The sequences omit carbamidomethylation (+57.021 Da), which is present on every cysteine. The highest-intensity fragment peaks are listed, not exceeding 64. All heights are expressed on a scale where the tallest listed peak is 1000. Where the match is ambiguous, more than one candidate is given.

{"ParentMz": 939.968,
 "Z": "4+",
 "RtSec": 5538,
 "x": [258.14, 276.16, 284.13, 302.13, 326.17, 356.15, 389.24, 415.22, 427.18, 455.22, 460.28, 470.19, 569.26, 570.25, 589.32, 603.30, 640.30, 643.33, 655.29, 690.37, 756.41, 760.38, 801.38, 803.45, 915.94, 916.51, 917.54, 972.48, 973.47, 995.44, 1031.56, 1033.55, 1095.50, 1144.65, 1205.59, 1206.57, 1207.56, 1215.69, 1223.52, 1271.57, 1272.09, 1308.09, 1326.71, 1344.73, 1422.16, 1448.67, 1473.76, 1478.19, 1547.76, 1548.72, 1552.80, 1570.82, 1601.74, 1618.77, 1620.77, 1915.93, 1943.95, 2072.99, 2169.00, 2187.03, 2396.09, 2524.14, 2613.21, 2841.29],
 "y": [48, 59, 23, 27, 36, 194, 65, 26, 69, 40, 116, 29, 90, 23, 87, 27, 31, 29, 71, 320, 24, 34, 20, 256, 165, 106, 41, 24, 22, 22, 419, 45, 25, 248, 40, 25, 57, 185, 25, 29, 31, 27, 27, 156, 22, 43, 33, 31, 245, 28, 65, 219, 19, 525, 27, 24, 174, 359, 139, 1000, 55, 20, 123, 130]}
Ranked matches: {"KKYGQSAGNVGDEGGVAPDIQN(deam)PEEALDLITEAIEK": "moderate", "KKYGQSAGNVGDEGGVAPDIQ(deam)NPEEALDLITEAIEK": "very weak"}
Protein: Enolase (SMACR_00379, A0A8S8ZQ61)
Residues: 199-234
Taxon: Sordaria macrospora
Ion assignments (first sequence): 276.16 [y2], 284.13 [APD internal], 302.13 [TEA internal], 326.17 [PDI internal], 356.15 [PEE internal], 389.24 [y3], 415.22 [ITEA internal], 427.18 [PEEA internal], 460.28 [y4], 470.19 [QN(deam)PE internal], 569.26 [PDIQN(deam) internal], 589.32 [y5], 603.30 [b12^2], 655.29 [PEEALD internal], 690.37 [y6], 801.38 [b17-NH3^2], 803.45 [y7], 915.94 [b19^2], 972.48 [b20^2], 1031.56 [y9], 1033.55 [b10], 1144.65 [y10], 1205.59 [b12], 1215.69 [y11], 1326.71 [y12-H2O], 1344.73 [y12], 1448.67 [b15], 1473.76 [y13], 1547.76 [b16], 1552.80 [y14-H2O], 1570.82 [y14], 1601.74 [b17-NH3], 1618.77 [b17], 1943.95 [b20], 2169.00 [b22-H2O], 2187.03 [b22], 2396.09 [b24-NH3], 2524.14 [b25-H2O], 2613.21 [b26], 2841.29 [b28]

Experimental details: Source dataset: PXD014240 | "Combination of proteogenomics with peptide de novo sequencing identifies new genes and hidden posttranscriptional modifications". The sample comes from Sordaria macrospora. The sample: strain: R19027 (wild type); genotype: wild type; genome: PRJNA391581; material: mycelium; time: 7 days; medium: BMM liquid medium; method: trypsin digestion, pH 8. Cleaved with trypsin.